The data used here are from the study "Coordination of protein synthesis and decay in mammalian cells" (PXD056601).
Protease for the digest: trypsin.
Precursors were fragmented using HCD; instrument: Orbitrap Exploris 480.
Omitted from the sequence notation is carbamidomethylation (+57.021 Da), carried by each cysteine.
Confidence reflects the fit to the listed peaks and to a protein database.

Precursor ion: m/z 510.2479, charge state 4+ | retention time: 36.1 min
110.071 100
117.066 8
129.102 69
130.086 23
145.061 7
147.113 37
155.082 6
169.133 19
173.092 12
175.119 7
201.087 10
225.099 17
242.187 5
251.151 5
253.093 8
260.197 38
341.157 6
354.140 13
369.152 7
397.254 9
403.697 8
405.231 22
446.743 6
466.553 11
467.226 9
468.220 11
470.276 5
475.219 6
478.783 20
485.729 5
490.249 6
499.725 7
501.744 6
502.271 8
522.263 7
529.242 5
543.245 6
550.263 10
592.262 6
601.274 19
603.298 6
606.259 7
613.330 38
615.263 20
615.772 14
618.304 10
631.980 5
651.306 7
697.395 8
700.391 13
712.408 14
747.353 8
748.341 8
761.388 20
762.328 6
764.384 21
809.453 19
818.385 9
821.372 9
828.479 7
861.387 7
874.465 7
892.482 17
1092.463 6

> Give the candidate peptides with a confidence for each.
GSSHVKDEHDHPVSEHLK (prob. 99%)

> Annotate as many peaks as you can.
110.071 immonium H, 117.066 a2, 129.102 y1-H2O, 130.086 y1-NH3, 145.061 b2, 147.113 y1, 225.099 internal-SH, 242.187 y2-H2O, 251.151 internal-HL, 253.093 internal-HD, 260.197 y2, 341.157 a4, 354.140 internal-SEH, 369.152 b4, 397.254 y3, 405.231 y7(2+), 467.226 internal-SEHL, 468.220 b5, 522.263 y9-H2O(2+), 550.263 internal-PVSEH, 606.259 b11-H2O(2+), 613.330 y5, 615.263 b11(2+), 631.980 y16(3+), 748.341 b14-NH3(2+), 809.453 y7, 821.372 b15(2+), 1092.463 b10
Likely also present: KKLEM(+15.99)DLK/2 at m/z 510.79, with 651.306 y5, 761.388 b6, 764.384 y6, 874.465 b7, 892.482 y7